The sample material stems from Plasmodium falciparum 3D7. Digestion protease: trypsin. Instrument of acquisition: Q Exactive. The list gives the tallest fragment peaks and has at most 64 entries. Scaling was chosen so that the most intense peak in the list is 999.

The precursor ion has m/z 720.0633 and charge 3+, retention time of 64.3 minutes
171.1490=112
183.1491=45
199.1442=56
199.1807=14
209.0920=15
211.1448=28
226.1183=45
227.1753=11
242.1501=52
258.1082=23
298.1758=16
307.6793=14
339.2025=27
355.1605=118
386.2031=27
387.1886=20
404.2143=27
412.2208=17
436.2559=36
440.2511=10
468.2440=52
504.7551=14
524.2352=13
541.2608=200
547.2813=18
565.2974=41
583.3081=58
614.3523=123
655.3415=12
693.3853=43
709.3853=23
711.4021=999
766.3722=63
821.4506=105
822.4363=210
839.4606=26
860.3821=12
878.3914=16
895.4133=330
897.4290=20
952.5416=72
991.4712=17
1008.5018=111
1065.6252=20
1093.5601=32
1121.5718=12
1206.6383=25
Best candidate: VVPLSNEPQEIIQPPIQEK
Match probability: 90%
Modifications: none
Elemental formula: C97H160N24O31
Monoisotopic mass: 2157.1681 Da
Mass error: -0.0 ppm
Cleavages seen: 7 of 18
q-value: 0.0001
Protein match: Merozoite surface protein P92 (PF92, Q8ID66)
Residues: 745-763
Neutral mass: 2157.168 Da
Assigned peaks:
- 404.2143: y3
- 614.3523: y5
- 307.6793: y5(2+)
- 711.4021: y6
- 839.4606: y7
- 952.5416: y8
- 1065.6252: y9
- 199.1442: b2
- 1093.5601: b10
- 1206.6383: b11
- 386.2031: y3-H2O
- 387.1886: y3-NH3
- 693.3853: y6-H2O
- 821.4506: y7-H2O
- 822.4363: y7-NH3
- 171.1490: a2
- 183.1491: int(PL-CO)
- 199.1807: int(II-CO)
- 211.1448: int(PL)
- 226.1183: int(PQ)
- 227.1753: int(II)
- 242.1501: int(IQ)
- 258.1082: int(QE)
- 298.1758: int(PLS)
- 339.2025: int(IQP)
- 355.1605: int(EPQ)
- 412.2208: int(PLSN)
- 436.2559: int(IQPP)
- 468.2440: int(PQEI)
- 541.2608: int(PLSNE)
- 565.2974: int(PPIQE)
- 709.3853: int(PQEIIQ)